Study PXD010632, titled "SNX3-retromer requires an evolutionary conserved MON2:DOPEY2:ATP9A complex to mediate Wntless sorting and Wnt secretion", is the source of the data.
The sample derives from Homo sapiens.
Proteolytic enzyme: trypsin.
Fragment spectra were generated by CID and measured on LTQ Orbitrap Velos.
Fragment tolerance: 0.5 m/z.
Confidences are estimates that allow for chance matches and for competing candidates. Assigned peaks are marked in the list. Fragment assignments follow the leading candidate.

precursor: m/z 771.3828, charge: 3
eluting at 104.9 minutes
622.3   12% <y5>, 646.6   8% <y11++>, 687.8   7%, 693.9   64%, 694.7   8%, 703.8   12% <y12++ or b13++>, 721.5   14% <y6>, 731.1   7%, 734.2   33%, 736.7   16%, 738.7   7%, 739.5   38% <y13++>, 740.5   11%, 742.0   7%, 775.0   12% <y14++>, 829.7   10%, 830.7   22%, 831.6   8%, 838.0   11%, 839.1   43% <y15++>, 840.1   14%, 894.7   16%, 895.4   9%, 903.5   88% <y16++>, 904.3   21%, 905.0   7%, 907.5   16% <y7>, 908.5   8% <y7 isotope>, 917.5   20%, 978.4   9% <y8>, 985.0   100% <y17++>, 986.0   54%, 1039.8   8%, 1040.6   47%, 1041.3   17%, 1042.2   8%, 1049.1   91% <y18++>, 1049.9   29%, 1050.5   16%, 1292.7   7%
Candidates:
  SQQYEQAADAELAWVAETK(+8)R(+10) | 99%
Modified residues: a heavy SILAC label on K19 and a heavy SILAC label on R20
Elemental formula: C87[13C]12H152N22[15N]6O35
Calculated monoisotopic mass: 2311.1200 Da
Share of listed intensity explained: 48%
Bonds covered: 11 of 19
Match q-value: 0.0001
Protein: Microtubule-actin cross-linking factor 1, isoforms 6/7 (MACF1, O94854)
Protein's organism: Homo sapiens